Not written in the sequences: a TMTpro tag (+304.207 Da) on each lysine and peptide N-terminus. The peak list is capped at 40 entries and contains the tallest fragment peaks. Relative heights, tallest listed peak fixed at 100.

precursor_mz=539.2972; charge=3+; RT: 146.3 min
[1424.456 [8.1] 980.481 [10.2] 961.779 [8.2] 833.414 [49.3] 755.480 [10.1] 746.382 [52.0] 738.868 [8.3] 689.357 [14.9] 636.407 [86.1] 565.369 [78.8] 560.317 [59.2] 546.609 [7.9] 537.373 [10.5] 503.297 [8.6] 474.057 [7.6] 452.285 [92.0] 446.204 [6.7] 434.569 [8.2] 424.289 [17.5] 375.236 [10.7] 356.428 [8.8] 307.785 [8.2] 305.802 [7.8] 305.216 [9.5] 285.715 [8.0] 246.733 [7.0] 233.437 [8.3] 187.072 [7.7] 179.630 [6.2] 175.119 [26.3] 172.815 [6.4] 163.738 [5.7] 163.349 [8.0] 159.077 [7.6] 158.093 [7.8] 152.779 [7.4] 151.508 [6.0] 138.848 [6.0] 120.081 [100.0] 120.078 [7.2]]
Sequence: FIAFSGEGQSLR
How sure: very strong, 99%
Chemical formula: C67[13C]7H115N17[15N]2O21
Precursor mass error: +0.4 ppm
Intensity explained: 80%
Cleavages seen: 10 of 11
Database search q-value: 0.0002
Protein's organism: Mus musculus
Observed mass: 1614.870 Da
Order not shown by the fragments: S10-L11
Marked peaks: [(120.081, "imm(F)"), (158.093, "y1-NH3+"), (159.077, "int GE-CO"), (175.119, "y1+"), (187.072, "int GE"), (305.216, "whole tag"), (375.236, "y3+"), (424.289, "a1+"), (452.285, "b1+"), (503.297, "y4+"), (537.373, "a2+"), (560.317, "y5+"), (565.369, "b2+"), (636.407, "b3+"), (689.357, "y6+"), (746.382, "y7+"), (833.414, "y8+"), (980.481, "y9+")]

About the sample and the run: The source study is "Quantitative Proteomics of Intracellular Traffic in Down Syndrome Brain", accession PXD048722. Taxonomy: Mus musculus. Proteins were cut into peptides with trypsin. The mass spectrometer used for acquisition was Orbitrap Fusion.